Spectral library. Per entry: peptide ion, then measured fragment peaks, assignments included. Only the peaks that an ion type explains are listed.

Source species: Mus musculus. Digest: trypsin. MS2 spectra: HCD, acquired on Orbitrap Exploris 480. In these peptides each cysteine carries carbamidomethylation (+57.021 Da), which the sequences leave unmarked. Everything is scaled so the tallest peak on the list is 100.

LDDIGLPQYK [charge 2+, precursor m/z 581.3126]
129.102 (21%) "y1-H2O";
130.086 (8%) "y1-NH3";
136.076 (21%) "imm(Y)";
147.113 (16%) "y1";
201.124 (52%) "a2";
229.119 (39%) "b2";
310.176 (14%) "y2";
344.146 (70%) "b3";
389.183 (12%) "int PQY";
535.287 (100%) "y4";
648.371 (11%) "y5";
705.392 (83%) "y6";
818.469 (17%) "y7";
933.494 (30%) "y8";
1048.539 (24%) "y9"
Match probability: 99%